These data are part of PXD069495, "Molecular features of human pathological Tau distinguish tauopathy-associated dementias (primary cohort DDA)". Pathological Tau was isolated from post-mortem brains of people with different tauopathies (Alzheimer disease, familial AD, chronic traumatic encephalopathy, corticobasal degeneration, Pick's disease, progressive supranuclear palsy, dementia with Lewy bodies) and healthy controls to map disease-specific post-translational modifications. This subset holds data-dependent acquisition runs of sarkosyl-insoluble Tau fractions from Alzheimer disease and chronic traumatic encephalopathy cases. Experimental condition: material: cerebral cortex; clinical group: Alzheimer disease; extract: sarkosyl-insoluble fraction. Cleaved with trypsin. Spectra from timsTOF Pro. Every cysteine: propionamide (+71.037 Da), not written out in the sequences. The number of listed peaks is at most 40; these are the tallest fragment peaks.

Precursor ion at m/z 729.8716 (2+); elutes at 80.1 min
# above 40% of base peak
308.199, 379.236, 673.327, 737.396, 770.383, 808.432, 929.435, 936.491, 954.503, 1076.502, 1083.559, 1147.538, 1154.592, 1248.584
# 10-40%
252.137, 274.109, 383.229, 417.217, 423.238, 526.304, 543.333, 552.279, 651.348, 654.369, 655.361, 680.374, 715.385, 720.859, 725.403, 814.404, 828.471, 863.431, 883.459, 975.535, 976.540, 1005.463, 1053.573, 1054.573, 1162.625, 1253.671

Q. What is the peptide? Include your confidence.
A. LPTAFDYVEFTR
Estimated probability: 99%

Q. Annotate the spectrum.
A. {"b4": 383.229, "y3": 423.238, "y4": 552.279, "y5": 651.348, "y11^2": 673.327, "prec-H2O^2": 720.859, "y6": 814.404, "y7": 929.435, "y8": 1076.502, "y9": 1147.538, "y10": 1248.584}

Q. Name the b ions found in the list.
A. b4.

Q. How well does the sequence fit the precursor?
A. +6.6 ppm, based on a calculated m/z of 729.8668.

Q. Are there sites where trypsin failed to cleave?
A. The peptide contains none.

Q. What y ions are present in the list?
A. y3, y4, y5, y6, y7, y8, y9, y10 and y11.